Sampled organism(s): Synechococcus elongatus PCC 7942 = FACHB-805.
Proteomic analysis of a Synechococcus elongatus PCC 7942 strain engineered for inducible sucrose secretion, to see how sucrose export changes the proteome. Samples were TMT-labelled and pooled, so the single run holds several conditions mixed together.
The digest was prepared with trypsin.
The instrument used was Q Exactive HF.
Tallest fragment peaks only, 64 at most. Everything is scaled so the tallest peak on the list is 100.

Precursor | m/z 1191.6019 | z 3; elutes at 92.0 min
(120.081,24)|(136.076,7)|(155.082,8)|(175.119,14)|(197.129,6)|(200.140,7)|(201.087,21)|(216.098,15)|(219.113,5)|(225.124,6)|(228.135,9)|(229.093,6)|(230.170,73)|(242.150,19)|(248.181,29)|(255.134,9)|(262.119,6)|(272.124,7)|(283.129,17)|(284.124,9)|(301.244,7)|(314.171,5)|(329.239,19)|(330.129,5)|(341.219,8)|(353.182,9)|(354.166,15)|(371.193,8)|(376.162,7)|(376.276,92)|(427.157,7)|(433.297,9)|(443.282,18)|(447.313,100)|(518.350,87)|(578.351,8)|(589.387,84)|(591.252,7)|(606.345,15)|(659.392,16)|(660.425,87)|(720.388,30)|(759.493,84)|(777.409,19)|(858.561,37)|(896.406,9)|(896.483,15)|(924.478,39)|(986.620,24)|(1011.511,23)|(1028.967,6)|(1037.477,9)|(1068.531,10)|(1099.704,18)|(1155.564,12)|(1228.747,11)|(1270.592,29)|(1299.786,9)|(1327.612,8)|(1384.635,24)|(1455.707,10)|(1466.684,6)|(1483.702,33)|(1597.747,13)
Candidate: (+229.16)-VNYNGFSGSDGGVNTNNFAEAELQVVAAAAK(+229.16) - 0.99
Modifications: a TMT 6/10/11-plex tag on the N-terminus and a TMT 6/10/11-plex tag on K31; Share of listed intensity explained: 87%; Organism: Synechococcus elongatus; Stretches of unproven order: T15-E20
Fragment annotation: y2 at 447.313; y1 at 376.276; y3 at 518.350; y5 at 660.425; y4 at 589.387; y6 at 759.493; intact tag at 230.170; b6 at 924.478; y7 at 858.561; b13 at 1483.702; b4 at 720.388; b10 at 1270.592; b12 at 1384.635; y8 at 986.620; imm. F at 120.081; b7 at 1011.511; internal AE at 201.087; b1 at 329.239; internal LQ at 242.150; b5 at 777.409; b2 at 443.282; y9 at 1099.704; internal NT at 216.098; b3 at 606.345; a6 at 896.483; b14 at 1597.747; b9 at 1155.564; y10 at 1228.747; b8 at 1068.531; a13 at 1455.707; internal QV at 228.135; y11 at 1299.786; internal ELQ-H2O at 353.182; b11 at 1327.612; internal LQV at 341.219; a3 at 578.351; internal ELQ at 371.193; a1 at 301.244; imm. Y at 136.076; internal QV-CO at 200.140; internal AEA at 272.124; internal NNF at 376.162; internal NF at 262.119; b13-NH3 at 1466.684; internal NN at 229.093; internal EAE at 330.129; internal FA at 219.113; internal AEL at 314.171